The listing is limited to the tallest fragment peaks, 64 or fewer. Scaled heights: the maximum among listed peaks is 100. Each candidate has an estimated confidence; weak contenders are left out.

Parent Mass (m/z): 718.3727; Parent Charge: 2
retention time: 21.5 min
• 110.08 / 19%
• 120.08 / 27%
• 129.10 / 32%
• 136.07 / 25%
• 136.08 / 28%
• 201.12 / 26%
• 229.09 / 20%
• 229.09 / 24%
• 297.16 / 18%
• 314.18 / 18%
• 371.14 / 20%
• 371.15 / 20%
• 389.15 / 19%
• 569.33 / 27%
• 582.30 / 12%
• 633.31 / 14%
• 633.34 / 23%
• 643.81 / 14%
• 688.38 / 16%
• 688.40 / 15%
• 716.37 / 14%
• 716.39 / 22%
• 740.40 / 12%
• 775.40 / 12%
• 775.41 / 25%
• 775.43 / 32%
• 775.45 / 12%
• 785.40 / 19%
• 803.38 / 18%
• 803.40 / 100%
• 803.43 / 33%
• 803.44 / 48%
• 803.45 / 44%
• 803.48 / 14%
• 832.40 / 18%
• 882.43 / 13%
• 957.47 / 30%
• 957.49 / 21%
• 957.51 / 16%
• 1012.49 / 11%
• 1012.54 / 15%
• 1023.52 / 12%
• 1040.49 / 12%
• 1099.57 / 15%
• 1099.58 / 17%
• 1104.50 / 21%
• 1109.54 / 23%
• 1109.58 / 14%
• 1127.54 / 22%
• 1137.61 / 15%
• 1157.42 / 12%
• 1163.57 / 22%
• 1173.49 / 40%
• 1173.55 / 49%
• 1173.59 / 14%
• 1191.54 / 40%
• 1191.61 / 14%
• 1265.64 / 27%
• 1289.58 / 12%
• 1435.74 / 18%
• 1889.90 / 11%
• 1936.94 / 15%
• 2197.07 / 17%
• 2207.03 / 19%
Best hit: GGNIARFSPGM(ox)SIL 0.99
Modified residues: oxidation on M11; Molecular formula: C62H102N18O19S; Mass error: +1.3 ppm; Intensity explained: 35%; Bonds covered: 8 of 13; Taxon: Homo sapiens
Annotation:
• 110.08 / 19% (unknown)
• 120.08 / 27% (F immonium)
• 129.10 / 32% (unknown)
• 136.07 / 25% (unknown)
• 136.08 / 28% (unknown)
• 201.12 / 26% (unknown)
• 229.09 / 20% (unknown)
• 229.09 / 24% (b3)
• 297.16 / 18% (unknown)
• 314.18 / 18% (unknown)
• 371.14 / 20% (unknown)
• 371.15 / 20% (unknown)
• 389.15 / 19% (int SPGM(ox))
• 569.33 / 27% (b6)
• 582.30 / 12% (unknown)
• 633.31 / 14% (unknown)
• 633.34 / 23% (y6)
• 643.81 / 14% (b13-H2O²⁺)
• 688.38 / 16% (unknown)
• 688.40 / 15% (a7)
• 716.37 / 14% (unknown)
• 716.39 / 22% (b7)
• 740.40 / 12% (unknown)
• 775.40 / 12% (unknown)
• 775.41 / 25% (unknown)
• 775.43 / 32% (a8)
• 775.45 / 12% (unknown)
• 785.40 / 19% (b8-H2O)
• 803.38 / 18% (unknown)
• 803.40 / 100% (unknown)
• 803.43 / 33% (b8)
• 803.44 / 48% (y8-CH4SO)
• 803.45 / 44% (unknown)
• 803.48 / 14% (unknown)
• 832.40 / 18% (unknown)
• 882.43 / 13% (b9-H2O)
• 957.47 / 30% (unknown)
• 957.49 / 21% (b10)
• 957.51 / 16% (unknown)
• 1012.49 / 11% (unknown)
• 1012.54 / 15% (unknown)
• 1023.52 / 12% (y9)
• 1040.49 / 12% (unknown)
• 1099.57 / 15% (unknown)
• 1099.58 / 17% (unknown)
• 1104.50 / 21% (b11)
• 1109.54 / 23% (unknown)
• 1109.58 / 14% (unknown)
• 1127.54 / 22% (unknown)
• 1137.61 / 15% (unknown)
• 1157.42 / 12% (unknown)
• 1163.57 / 22% (a12)
• 1173.49 / 40% (unknown)
• 1173.55 / 49% (b12-H2O)
• 1173.59 / 14% (unknown)
• 1191.54 / 40% (b12)
• 1191.61 / 14% (unknown)
• 1265.64 / 27% (unknown)
• 1289.58 / 12% (unknown)
• 1435.74 / 18% (precursor)
• 1889.90 / 11% (unknown)
• 1936.94 / 15% (unknown)
• 2197.07 / 17% (unknown)
• 2207.03 / 19% (unknown)

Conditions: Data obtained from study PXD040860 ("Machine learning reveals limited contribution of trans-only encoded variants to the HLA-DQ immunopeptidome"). The sample originates from Homo sapiens. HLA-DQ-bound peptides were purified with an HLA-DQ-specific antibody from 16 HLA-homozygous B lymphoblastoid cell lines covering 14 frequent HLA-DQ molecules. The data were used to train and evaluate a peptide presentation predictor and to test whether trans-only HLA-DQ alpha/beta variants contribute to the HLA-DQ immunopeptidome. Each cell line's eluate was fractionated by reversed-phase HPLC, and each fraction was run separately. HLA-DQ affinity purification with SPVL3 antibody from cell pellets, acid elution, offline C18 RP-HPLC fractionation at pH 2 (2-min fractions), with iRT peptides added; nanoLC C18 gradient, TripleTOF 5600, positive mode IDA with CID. No digest: the peptides were measured without adding a protease. Instrument | TripleTOF 5600.